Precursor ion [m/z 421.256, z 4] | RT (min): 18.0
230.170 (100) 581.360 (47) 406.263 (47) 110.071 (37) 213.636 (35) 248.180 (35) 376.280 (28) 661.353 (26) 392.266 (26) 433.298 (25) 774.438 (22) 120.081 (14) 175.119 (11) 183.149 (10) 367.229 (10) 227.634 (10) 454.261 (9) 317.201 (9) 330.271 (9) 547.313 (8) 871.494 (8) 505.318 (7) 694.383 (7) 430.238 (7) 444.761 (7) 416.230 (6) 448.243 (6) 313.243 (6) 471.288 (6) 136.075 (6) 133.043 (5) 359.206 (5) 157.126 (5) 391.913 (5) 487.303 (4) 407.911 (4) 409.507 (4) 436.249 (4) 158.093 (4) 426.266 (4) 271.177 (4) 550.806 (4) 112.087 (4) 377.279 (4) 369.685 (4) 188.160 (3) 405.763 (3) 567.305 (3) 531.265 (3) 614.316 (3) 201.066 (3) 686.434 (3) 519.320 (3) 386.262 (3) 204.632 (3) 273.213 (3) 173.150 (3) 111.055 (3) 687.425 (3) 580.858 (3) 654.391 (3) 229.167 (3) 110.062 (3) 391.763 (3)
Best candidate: (+229.16)-SHK(+229.16)PLN(-17.03)MGK(+229.16), medium
Precursor neutral mass: 1680.995 Da
Fragment assignments:
376.280,y1
433.298,y2
661.353,y4
774.438,y5
871.494,y6
436.249,y6²⁺
317.201,b1
454.261,b2
227.634,b2²⁺
406.263,b3²⁺
271.177,b3³⁺
547.313,y3-NH3
426.266,a2
110.071,imm. H
230.170,intact tag

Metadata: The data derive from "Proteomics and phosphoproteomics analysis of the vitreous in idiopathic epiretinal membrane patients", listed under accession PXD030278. Sample source (organism): Homo sapiens. The sample: material: vitreous humor. Proteolysis: trypsin. Spectra were acquired by HCD fragmentation; the instrument was Orbitrap Exploris 480.